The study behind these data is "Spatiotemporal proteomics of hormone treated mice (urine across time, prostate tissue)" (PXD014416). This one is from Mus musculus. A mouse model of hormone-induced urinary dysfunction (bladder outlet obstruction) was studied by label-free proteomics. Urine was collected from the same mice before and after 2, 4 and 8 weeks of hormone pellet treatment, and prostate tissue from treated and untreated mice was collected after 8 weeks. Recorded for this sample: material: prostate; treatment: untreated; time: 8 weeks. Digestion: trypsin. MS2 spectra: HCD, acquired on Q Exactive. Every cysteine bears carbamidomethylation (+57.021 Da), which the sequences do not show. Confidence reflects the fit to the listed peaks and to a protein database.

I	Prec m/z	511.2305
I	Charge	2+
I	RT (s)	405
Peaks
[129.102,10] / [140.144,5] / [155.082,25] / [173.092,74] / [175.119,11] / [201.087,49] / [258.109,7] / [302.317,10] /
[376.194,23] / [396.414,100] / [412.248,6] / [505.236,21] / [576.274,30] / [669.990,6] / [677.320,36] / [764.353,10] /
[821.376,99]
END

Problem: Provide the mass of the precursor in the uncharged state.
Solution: Neutral mass: 1020.446 Da; formula: (m/z − 1.00728) × 2.

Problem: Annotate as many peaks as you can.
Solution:
175.119	y1 +R
376.194	y3 +SN
505.236	y4 +E
576.274	y5 +A
677.320	y6 +T
764.353	y7 +S
821.376	y8 +G
201.087	b2 +AE
258.109	b3 +G
173.092	a2

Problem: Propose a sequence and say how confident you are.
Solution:
#1 AEGSTAESNR (confidence 99%)

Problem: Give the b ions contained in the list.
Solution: b2 and b3.